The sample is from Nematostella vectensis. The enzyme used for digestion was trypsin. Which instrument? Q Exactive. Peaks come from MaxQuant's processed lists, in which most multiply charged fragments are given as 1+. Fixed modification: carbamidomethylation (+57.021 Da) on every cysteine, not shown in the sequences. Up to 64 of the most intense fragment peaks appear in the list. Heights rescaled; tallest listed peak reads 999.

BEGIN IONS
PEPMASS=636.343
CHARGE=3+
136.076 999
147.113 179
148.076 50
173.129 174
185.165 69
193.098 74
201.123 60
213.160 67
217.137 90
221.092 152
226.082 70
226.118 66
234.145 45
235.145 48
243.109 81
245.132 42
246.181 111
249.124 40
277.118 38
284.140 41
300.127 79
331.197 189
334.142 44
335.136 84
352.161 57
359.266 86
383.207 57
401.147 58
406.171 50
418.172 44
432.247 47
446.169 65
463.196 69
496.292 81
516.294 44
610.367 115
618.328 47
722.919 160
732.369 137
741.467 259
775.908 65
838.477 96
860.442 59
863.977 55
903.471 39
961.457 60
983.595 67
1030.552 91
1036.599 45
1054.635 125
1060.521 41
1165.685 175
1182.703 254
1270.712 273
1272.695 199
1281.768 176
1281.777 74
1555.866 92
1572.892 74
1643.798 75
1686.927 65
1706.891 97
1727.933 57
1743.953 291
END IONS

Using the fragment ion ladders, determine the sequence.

Precursor (3+) at m/z 636.343: neutral mass 1906.007 Da.

Reading from the C-terminal end, the y series starts at water plus a proton (19.018):
y1 147.113: +128.095 = K
y2 246.181: +99.068 = V
y3 359.266: +113.085 = L/I
y 741.467: +382.201 = an unresolved gap
y 983.595: +242.128 = a gap (could be E + L/I, or K + N, in either order)
y 1054.635: +71.040 = A
y 1182.703: +128.068 = Q
y 1281.768: +99.065 = V
y 1572.892: +291.124 = a gap (could be Q + Y, in either order)
y 1686.927: +114.035 = N
y 1743.953: +57.026 = G
Difference between MH+ and the last y ion: 163.06 = Y

We read the b series from the N-terminus, starting from a proton (1.007):
b2 221.092: +220.085 = a gap (could be G + Y, in either order)
b3 335.136: +114.044 = N
b4 463.196: +128.060 = Q

b 463.196 plus y 1281.768 differs from the neutral mass plus two protons by 163.06 = Y

Combined: YGNQYVQA[242.128 Da][382.201 Da]LVK. These steps give only the mass of each gap. Leu and Ile weigh the same, so both are written L.

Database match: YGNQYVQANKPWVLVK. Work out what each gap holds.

242.128 = NK (calculated 242.138)
382.201 = PWV (calculated 382.200)
The peptide's calculated mass is 1906.010 Da.

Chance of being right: 0.99
Peak labels: 136.076 is immonium Y, 147.113 is y(1), 185.165 is internal-VL-CO, 193.098 is a(2), 213.160 is internal-VL, 221.092 is b(2), 243.109 is internal-NQ, 246.181 is y(2), 284.140 is internal-PW, 335.136 is b(3), 359.266 is y(3), 383.207 is internal-PWV, 406.171 is internal-NQY, 446.169 is b(4)-NH3, 463.196 is b(4), 496.292 is internal-PWVL, 722.919 is y(12)++, 741.467 is y(6), 983.595 is y(8), 1054.635 is y(9), 1182.703 is y(10), 1281.768 is y(11), 1555.866 is y(13)-NH3, 1572.892 is y(13), 1686.927 is y(14), 1743.953 is y(15)